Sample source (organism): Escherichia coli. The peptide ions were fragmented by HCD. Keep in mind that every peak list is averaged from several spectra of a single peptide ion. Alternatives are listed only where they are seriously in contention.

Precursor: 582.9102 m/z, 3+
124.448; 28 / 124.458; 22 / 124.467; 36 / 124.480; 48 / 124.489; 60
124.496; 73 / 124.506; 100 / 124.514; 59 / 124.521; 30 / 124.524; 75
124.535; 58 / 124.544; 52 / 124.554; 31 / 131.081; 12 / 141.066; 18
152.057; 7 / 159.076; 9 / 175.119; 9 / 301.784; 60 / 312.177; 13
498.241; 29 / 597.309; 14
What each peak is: 175.119 (y1 +R), 312.177 (y2 +H), 498.241 (y4 +GE), 597.309 (y5 +V), 159.076 (b2 +GT), 141.066 (b2-H2O), 131.081 (a2)
Likeliest peptide: GTDGSSTGDDQEVGEHR [fairly high]
Mods: none
Elemental formula: C66H103N23O33
Calculated monoisotopic mass: 1745.7089 Da
Protein match: NAD(P) transhydrogenase subunit beta (pntB, P0AB67)